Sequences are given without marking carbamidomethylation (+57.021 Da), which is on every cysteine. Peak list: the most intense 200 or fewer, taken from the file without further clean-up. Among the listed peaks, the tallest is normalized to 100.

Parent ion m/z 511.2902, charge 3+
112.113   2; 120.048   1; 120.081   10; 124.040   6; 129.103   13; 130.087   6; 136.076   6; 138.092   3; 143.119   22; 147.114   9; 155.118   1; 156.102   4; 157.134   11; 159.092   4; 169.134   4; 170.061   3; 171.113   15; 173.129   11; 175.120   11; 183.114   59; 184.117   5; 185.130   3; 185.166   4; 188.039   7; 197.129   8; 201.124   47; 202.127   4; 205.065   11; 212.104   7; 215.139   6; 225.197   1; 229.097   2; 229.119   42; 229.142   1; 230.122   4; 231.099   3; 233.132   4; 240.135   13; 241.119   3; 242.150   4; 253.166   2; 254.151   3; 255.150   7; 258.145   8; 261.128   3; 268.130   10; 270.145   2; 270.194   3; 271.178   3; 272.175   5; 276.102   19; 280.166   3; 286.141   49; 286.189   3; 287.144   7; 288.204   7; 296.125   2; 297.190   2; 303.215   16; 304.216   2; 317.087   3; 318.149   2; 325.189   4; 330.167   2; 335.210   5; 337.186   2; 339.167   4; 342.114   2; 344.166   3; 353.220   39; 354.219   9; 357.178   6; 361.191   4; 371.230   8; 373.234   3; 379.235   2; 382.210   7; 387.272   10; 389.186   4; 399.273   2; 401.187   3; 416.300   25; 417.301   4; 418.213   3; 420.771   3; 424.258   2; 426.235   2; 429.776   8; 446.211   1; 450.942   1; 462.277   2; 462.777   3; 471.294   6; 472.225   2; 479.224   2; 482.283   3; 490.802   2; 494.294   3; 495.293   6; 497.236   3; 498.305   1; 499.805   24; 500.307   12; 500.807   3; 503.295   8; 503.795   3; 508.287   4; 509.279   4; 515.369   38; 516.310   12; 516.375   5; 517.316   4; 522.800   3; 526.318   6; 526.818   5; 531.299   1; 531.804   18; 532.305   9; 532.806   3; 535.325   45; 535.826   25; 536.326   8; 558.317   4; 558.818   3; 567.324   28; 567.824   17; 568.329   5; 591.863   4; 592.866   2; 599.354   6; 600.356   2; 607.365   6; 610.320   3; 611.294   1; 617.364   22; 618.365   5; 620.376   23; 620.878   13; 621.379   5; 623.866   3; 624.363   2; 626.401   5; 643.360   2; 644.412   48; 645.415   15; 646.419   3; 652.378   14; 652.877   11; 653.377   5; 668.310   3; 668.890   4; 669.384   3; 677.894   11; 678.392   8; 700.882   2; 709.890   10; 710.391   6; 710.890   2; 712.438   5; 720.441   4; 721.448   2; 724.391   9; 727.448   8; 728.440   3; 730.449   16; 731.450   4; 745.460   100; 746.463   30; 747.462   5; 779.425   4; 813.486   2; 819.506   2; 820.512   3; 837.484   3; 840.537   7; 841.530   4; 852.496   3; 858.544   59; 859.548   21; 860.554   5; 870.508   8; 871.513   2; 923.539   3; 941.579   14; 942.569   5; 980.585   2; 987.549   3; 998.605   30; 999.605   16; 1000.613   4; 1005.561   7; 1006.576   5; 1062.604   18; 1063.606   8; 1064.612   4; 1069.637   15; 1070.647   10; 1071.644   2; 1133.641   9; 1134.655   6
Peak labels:
y6	745.460
y7	858.544
b3	286.141
y5	644.412
a2	201.124
y10-CH4SO++	535.325
b2	229.119
y4	515.369
y9-CH4SO	998.605
y6 M+1	746.463
y10++	567.324
y10-CH4SO++ M+1	535.826
y3	416.300
y9-CH4SO++	499.805
y12-CH4SO++	620.376
internal-GL-CO	143.119
y7 M+1	859.548
internal-AGM[Oxidation]	276.102
y9++	531.804
y9	1062.604
y10++ M+1	567.824
y2	303.215
y9-CH4SO M+1	999.605
y5 M+1	645.415
y10-CH4SO	1069.637
internal-GL	171.113
y8-CH4SO	941.579
y12++	652.378
y12-CH4SO++ M+1	620.878
y1-H2O	129.103
y9-CH4SO++ M+1	500.307
y12++ M+1	652.877
internal-GM[Oxidation]	205.065
internal-LA-CO	157.134
y13-CH4SO++	677.894
y10-CH4SO M+1	1070.647
b3-H2O	268.130
y13++	709.890
y10	1133.641
y9++ M+1	532.305
y1	147.114
y7++	429.776
internal-LT-H2O	197.129
a3	258.145
y13-CH4SO++ M+1	678.392
y8++	503.295
y9 M+1	1063.606
y6-H2O	727.448
y10-CH4SO++ M+2	536.326
b3 M+1	287.144
y7-H2O	840.537
y1-NH3	130.087
internal-LT	215.139
y8-CH4SO++	471.294
internal-DGLA	357.178
y13++ M+1	710.391
y6 M+2	747.462
y4 M+1	516.375
y7 M+2	860.554
y5-H2O	626.401
y12++ M+2	653.377
y12-CH4SO++ M+2	621.379
y10++ M+2	568.329
y9-CH4SO M+2	1000.613
internal-LAGM[Oxidation]	389.186
b2 M+1	230.122
internal-GLA	242.150
a2 M+1	202.127
y9 M+2	1064.612
y3 M+1	417.301
b6-H2O	509.279
y10-H2O++	558.317
internal-M[Oxidation]L-CO	233.132
y11-CH4SO++	591.863
y11++	623.866
internal-M[Oxidation]L	261.128
y6-NH3	728.440
y9-H2O++	522.800
y8++ M+1	503.795
b7-CH4SO	610.320
internal-LA	185.130
y5 M+2	646.419
y6++	373.234
internal-TE	231.099
y10-H2O++ M+1	558.818
internal-LR	270.194
y2-NH3	286.189
y9-CH4SO++ M+2	500.807
y9++ M+2	532.806
y7-H2O++	420.771
y8-H2O++	494.294
y2 M+1	304.216
internal-GM[Oxidation]L	318.149
y3-NH3	399.273
y13-H2O++	700.882
y13++ M+2	710.890
y11++ M+1	624.363
y10-CH4SO M+2	1071.644
internal-TEV	330.167
internal-EVLR	498.305
Likeliest peptide: LDGLAGM[Oxidation]LTEVLRK
Confidence: firm
PTMs: oxidation on M7
Formula: C66H118N18O21S
Monoisotopic mass: 1530.8440 Da
Error: +3.1 ppm
Share of listed intensity explained: 70%
Backbone bonds with an ion: 13 of 13
Protein: Intraflagellar transport protein 70B (IFT70B, Q8N4P2)
Species: Homo sapiens
Order not shown by the fragments: none

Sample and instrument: Sample species: Homo sapiens. Proteins were digested with trypsin. Fragmentation method: HCD.